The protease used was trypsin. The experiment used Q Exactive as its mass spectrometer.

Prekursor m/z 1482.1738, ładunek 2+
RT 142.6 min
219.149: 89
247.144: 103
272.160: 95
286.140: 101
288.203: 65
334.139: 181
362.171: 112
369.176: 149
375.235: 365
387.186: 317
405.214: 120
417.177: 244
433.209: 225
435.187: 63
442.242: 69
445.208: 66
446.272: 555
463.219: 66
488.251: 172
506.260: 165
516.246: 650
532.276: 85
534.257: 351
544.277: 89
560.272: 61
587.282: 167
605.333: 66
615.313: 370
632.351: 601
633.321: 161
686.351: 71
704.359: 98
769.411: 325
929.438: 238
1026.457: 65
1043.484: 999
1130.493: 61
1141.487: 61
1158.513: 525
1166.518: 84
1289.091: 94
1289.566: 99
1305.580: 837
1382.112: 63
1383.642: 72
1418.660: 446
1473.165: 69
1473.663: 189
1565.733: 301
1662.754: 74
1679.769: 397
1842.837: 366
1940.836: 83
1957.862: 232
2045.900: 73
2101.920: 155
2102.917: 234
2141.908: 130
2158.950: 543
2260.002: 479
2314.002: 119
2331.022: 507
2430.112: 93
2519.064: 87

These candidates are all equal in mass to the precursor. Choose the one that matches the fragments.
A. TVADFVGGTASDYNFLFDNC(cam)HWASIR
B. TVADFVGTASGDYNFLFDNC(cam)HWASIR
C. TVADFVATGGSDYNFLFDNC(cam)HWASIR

C

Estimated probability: 99%
Labelled peaks: int. FV-CO at 219.149, int. FV at 247.144, b3 at 272.160, int. VAD at 286.140, y2 at 288.203, int. ADF at 334.139, int. DFV at 362.171, b4-H2O at 369.176, y3 at 375.235, b4 at 387.186, int. VADF at 433.209, y4 at 446.272, a5 at 506.260, b5-H2O at 516.246, b5 at 534.257, a6 at 605.333, b6-H2O at 615.313, y5 at 632.351, b6 at 633.321, b7-H2O at 686.351, b7 at 704.359, y6 at 769.411, y7 at 929.438, y8-NH3 at 1026.457, y8 at 1043.484, y19++ at 1130.493, y9-NH3 at 1141.487, y9 at 1158.513, y22++ at 1289.091, y10 at 1305.580, y24++ at 1382.112, y11 at 1418.660, prec-H2O++ at 1473.165, prec-NH3++ at 1473.663, y12 at 1565.733, y13-NH3 at 1662.754, y13 at 1679.769, y14 at 1842.837, y15-NH3 at 1940.836, y15 at 1957.862, y17 at 2101.920, y17 13C at 2102.917, y18-NH3 at 2141.908, y18 at 2158.950, y19 at 2260.002, b21-H2O at 2314.002, y20 at 2331.022, y21 at 2430.112